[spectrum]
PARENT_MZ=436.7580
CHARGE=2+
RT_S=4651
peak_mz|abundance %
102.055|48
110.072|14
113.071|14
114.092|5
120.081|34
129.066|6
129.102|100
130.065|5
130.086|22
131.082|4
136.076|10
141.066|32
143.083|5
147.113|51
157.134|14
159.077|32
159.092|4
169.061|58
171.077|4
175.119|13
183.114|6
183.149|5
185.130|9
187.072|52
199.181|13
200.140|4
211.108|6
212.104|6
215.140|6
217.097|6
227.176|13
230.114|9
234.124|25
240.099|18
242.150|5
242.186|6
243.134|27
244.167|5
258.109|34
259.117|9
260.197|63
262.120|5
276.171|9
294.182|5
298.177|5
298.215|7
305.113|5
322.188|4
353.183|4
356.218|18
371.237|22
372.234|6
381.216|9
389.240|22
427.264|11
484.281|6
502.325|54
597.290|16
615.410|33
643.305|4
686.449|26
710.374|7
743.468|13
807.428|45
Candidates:
1) [Acetyl]-SGAIIELK	fairly high, 85%
2) none of these	very low, 15%
Modifications: acetylation on the N-terminus
Chemical formula: C39H69N9O13
Calculated mass: 871.5015 Da
Error: -0.0 ppm
Matched intensity: 68%
Neutral mass: 871.501 Da
Ion assignments:
147.113  y(1)
260.197  y(2)
389.240  y(3)
502.325  y(4)
615.410  y(5)
686.449  y(6)
743.468  y(7)
372.234  y(7)^2+
187.072  b(2)
258.109  b(3)
484.281  b(5)
129.102  y(1)-18
130.086  y(1)-17
242.186  y(2)-18
169.061  b(2)-18
240.099  b(3)-18
353.183  b(4)-18
102.055  a(1)
159.077  a(2)
230.114  a(3)
129.066  int(GA)
157.134  int(AI-28)
185.130  int(AI)
199.181  int(II-28)
215.140  int(IE-28)
227.176  int(II)
242.150  int(GAI)
243.134  int(IE)
298.215  int(AII)
356.218  int(IIE)

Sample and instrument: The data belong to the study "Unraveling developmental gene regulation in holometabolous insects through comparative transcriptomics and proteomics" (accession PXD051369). Organism of origin: Bombyx mori. Sample details: material: whole animal; time: egg, freshly laid (white); stage: egg. Proteolysis was carried out with trypsin. Mass spectrometer Orbitrap Exploris 480, fragmentation HCD.